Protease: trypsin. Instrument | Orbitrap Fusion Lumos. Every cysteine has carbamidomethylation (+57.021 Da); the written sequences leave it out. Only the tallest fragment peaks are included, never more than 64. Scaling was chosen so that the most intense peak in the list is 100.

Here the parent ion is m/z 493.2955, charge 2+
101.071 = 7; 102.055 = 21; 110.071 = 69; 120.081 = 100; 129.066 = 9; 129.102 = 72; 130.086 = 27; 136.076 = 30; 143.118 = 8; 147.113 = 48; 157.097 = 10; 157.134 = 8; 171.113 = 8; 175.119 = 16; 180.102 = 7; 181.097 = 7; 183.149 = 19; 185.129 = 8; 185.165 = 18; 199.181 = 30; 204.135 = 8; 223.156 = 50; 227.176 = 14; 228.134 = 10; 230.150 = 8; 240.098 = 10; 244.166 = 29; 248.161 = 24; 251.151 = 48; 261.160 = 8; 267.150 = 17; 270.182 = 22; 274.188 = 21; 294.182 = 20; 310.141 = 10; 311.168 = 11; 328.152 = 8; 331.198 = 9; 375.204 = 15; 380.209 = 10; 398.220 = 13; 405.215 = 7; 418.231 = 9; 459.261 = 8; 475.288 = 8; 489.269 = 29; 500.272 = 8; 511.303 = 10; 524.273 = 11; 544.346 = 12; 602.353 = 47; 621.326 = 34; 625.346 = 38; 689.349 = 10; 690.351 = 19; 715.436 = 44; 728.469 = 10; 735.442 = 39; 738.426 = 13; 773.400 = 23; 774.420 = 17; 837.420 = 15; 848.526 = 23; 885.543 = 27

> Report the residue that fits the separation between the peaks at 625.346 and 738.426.
Gap of 113.080 observed, consistent with residue mass 113.084 for leucine or isoleucine (L/I).

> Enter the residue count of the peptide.
8 residues in total.

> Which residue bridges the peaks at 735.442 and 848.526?
Gap: 113.084 | Match: leucine or isoleucine (L/I) | Residue mass: 113.084

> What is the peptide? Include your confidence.
HLFLNLTK (near certain)

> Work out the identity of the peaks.
110.071 (immonium H), 120.081 (immonium F), 129.102 (y1-H2O), 130.086 (y1-NH3), 147.113 (y1), 223.156 (a2), 230.150 (y2-H2O), 248.161 (y2), 251.151 (b2), 375.204 (internal-FLN), 380.209 (b3-H2O), 398.220 (b3), 475.288 (y4), 511.303 (b4), 625.346 (b5), 735.442 (y6), 738.426 (b6), 848.526 (y7)

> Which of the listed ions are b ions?
b2, b3, b4, b5 and b6.

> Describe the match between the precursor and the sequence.
+0.8 ppm, based on a calculated m/z of 493.2951.

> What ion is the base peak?
m/z 120.081: immonium F, the immonium ion of phenylalanine.

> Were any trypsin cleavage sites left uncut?
No, none.